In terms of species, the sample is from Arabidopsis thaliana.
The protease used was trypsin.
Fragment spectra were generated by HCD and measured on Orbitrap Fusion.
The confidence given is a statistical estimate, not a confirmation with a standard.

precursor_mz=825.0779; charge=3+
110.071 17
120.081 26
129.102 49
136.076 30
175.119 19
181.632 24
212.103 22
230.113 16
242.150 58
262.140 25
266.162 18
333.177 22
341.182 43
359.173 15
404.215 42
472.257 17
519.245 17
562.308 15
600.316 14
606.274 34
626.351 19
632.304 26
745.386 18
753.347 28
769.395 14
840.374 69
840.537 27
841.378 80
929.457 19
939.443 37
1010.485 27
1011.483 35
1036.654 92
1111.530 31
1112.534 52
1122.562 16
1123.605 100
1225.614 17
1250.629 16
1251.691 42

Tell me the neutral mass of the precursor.
Result 2472.212 Da; calc: (m/z − 1.00728) × 3.

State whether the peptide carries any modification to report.
No.

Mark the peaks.
262.140 = y2; 333.177 = y3; 404.215 = y4; 519.245 = y5; 606.274 = y6; 753.347 = y7; 840.374 = y8; 939.443 = y9; 1010.485 = y10; 1111.530 = y11; 242.150 = b3; 129.102 = y1-H2O; 600.316 = b6-H2O; 341.182 = PDK internal; 632.304 = PDKYQ internal; 745.386 = PDKYQI internal; 120.081 = Imm-F; 136.076 = Imm-Y

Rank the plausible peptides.
GAIQTFPDKYQITAVSFSDAADK (high)

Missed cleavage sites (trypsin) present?
1 (after K9).

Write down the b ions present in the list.
b3.